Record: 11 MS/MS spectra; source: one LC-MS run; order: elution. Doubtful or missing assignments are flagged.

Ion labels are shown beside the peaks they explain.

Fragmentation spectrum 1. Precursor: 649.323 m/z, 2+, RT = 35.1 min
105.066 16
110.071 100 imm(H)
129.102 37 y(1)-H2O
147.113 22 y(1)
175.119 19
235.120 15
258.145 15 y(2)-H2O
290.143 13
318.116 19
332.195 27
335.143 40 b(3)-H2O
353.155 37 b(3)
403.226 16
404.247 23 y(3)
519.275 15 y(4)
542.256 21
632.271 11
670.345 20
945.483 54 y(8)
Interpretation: SQHPDLTDKEK
Confidence: 90%
Explained intensity: 66%
From protein: Galactose-1-phosphate uridylyltransferase 2 (galT2, Q97NZ7)
Residues: 438-448

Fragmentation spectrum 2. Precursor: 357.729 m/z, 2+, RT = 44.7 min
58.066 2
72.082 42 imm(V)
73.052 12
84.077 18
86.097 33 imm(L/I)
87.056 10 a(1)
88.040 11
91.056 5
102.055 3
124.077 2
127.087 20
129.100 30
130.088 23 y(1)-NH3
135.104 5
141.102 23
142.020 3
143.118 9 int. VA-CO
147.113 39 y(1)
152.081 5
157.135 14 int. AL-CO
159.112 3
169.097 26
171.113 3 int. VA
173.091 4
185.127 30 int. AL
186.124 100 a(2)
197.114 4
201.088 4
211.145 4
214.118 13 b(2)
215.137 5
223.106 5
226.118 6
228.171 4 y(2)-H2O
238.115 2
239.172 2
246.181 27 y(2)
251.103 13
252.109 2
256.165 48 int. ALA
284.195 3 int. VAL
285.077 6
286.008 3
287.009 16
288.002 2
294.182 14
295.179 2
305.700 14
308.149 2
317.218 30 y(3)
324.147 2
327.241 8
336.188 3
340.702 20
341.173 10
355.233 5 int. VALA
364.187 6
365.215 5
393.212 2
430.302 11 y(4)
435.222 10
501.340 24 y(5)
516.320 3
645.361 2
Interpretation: NVALAVK
Confidence: 98%
Explained intensity: 57%
From protein: Large ribosomal subunit protein uL10 (rplJ, Q04JZ3)
Residues: 150-156

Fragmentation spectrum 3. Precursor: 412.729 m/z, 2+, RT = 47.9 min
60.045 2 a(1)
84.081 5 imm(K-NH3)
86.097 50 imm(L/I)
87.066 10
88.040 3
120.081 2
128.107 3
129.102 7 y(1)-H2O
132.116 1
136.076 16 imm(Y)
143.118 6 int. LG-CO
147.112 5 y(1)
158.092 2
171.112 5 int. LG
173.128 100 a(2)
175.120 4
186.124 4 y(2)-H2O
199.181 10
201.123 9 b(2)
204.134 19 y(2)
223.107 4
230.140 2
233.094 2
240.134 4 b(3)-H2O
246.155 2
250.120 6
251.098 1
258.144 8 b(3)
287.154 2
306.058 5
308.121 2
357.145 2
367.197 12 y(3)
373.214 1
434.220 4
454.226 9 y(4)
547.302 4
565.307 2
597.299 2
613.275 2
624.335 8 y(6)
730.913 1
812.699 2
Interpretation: SLGISYGK
Confidence: 99%
Explained intensity: 76%
From protein: Amino acid ABC transporter, amino acid-binding protein/permease protein (SPD_1098, A0A0H2ZPN9)
Residues: 630-637

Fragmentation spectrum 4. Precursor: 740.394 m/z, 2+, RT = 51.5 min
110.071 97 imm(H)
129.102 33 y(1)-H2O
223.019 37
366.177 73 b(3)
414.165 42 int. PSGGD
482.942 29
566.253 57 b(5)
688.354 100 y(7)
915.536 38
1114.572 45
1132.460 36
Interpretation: DLHAEILPSGGDKK
Confidence: 60%

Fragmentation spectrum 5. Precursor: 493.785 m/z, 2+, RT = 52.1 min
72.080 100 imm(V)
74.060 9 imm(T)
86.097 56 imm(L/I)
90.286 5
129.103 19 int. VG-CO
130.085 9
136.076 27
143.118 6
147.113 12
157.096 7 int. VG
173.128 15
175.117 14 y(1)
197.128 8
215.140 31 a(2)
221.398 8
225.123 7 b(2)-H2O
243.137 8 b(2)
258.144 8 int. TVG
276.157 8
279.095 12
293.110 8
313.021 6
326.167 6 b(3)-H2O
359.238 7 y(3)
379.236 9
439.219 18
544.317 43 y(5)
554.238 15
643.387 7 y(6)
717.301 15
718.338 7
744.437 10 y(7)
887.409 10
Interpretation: ELTVGQAIR
Confidence: 99%
Explained intensity: 63%
From protein: Mid-cell-anchored protein Z (mapZ, Q8DR55)
Residues: 25-33

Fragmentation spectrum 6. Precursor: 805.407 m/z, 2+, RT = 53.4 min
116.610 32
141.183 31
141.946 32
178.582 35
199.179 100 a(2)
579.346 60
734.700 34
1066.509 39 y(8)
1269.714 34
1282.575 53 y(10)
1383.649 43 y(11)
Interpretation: ILTSEENEDKYLR
Confidence: 90%
Explained intensity: 48%
From protein: tRNA uridine(34) hydroxylase (trhO, Q04MY5)
Residues: 274-286

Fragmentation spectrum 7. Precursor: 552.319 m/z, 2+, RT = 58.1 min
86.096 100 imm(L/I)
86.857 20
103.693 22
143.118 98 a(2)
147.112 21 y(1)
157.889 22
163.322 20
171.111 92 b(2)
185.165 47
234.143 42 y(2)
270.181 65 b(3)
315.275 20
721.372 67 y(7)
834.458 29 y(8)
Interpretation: GLVIGSETLSK
Confidence: 99%
Explained intensity: 77%
From protein: Beta-ketoacyl-[acyl-carrier-protein] synthase III (fabH, Q04M58)
Residues: 134-144

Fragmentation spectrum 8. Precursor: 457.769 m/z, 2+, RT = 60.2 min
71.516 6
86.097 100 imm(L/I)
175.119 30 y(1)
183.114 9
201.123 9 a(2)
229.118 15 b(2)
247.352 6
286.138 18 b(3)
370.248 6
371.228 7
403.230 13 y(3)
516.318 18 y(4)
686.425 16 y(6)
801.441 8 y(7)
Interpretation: IDGLLIDR
Confidence: 99%
Explained intensity: 87%
From protein: Amino acid ABC transporter, amino acid-binding protein (aatB, A0A0H2ZLG0)
Residues: 194-201

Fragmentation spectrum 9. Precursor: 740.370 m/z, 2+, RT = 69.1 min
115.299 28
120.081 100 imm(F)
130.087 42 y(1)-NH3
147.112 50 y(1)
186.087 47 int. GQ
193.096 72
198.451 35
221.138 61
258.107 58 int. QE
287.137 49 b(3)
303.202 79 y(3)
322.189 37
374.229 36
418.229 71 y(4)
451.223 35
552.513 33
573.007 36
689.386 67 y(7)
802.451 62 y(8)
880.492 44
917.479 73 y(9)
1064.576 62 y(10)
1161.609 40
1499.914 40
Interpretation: TGQEFDLSAIDGVK
Confidence: 99%
Explained intensity: 60%
From protein: Pyrimidine-nucleoside phosphorylase (pdp, A0A0H2ZPY7)
Residues: 65-78

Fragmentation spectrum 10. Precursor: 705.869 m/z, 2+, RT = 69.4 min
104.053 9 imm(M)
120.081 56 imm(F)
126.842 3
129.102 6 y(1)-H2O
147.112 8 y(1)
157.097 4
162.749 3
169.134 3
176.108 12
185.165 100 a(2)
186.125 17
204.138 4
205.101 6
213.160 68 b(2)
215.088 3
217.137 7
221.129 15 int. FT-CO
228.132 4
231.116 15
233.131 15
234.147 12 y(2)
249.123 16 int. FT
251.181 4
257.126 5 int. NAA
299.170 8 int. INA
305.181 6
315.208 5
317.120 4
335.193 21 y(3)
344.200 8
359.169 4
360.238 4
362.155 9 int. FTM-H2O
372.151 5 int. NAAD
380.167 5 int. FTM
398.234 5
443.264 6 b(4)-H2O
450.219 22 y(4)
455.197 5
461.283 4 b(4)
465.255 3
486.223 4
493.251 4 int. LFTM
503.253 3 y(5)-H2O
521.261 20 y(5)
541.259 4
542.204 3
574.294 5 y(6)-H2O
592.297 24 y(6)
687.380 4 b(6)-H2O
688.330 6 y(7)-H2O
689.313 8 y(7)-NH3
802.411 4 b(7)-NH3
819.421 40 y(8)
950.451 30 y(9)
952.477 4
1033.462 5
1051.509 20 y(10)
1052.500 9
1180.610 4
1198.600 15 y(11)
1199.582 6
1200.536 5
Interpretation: VLFTMINAADTSK
Confidence: 99%
Explained intensity: 75%
From protein: Iron-compound ABC transporter, iron compound-binding protein (SPD_0915, A0A0H2ZRN8)
Residues: 209-221

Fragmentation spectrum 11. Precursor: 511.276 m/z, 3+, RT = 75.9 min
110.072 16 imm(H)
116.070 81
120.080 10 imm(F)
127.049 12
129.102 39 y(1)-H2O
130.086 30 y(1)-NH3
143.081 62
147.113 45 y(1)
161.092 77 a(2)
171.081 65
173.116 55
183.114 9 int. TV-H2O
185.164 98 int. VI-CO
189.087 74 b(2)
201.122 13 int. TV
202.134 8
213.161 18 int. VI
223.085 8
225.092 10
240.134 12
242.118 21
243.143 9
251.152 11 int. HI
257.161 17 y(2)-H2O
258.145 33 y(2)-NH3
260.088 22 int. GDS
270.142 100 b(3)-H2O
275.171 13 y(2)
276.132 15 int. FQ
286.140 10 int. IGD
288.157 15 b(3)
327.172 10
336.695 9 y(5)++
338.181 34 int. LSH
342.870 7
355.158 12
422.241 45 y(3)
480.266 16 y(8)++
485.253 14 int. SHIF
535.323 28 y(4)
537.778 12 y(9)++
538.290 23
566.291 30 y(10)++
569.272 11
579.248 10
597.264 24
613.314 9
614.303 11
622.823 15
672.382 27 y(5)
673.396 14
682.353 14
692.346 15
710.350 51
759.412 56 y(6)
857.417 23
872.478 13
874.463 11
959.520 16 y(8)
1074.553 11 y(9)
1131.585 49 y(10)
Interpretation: STVIGDSLSHIFQK
Confidence: 99%
Explained intensity: 62%
From protein: Arginine--tRNA ligase (argS, Q04I94)
Residues: 134-147

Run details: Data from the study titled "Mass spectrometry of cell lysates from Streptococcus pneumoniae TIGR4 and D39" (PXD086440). The study covers Streptococcus pneumoniae TIGR4 and Streptococcus pneumoniae D39. Peptides were generated by digestion with trypsin. Instrument for these spectra: Q Exactive HF.